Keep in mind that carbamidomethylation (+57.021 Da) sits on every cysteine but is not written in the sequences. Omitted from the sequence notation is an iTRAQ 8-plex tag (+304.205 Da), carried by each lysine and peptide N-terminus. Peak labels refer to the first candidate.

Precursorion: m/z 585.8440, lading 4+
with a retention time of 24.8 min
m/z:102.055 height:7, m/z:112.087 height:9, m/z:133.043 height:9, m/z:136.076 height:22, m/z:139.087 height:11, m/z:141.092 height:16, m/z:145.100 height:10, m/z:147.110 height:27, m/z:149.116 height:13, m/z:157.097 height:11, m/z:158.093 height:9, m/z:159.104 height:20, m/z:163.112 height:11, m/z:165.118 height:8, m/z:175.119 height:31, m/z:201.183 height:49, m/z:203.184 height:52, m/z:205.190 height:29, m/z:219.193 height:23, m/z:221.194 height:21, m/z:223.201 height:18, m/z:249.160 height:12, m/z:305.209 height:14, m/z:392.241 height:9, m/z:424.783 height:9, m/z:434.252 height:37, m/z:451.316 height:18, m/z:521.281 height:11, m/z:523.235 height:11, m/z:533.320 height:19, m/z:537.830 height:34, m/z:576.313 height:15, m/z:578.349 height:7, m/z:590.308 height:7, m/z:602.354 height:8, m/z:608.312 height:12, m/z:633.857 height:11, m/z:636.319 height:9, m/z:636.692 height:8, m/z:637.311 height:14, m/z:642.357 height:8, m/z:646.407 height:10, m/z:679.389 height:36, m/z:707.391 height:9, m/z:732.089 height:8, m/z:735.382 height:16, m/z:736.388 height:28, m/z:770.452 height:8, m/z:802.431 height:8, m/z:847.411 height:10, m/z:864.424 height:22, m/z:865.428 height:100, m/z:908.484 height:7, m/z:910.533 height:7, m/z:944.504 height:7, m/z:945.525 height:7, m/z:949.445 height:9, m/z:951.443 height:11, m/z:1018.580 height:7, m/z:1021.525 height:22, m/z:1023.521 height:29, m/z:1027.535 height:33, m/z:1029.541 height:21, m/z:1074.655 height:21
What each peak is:
mz,ion
102.055,Imm-E
112.087,Imm-R-NH3
305.209,cleaved tag
392.241,b(1)
424.783,y(4)^2
451.316,y(1)
521.281,b(2)
537.830,y(6)^2
578.349,y(9)^3
590.308,b(3)-H2O
602.354,y(7)^2
608.312,b(3)
633.857,b(6)^2
802.431,b(9)-NH3^2
910.533,y(10)^2
945.525,b(11)^2
1074.655,y(6)
Likeliest peptide: SESPKEPEQLRK
ID confidence: confident
Other contenders: none
Calculated monoisotopic mass: 2339.3577 Da
Mass error: -4.6 ppm

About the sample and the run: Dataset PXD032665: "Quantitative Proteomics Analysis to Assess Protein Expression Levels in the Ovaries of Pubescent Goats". organism=Capra hircus. Digestion: trypsin. Measured on Q Exactive HF.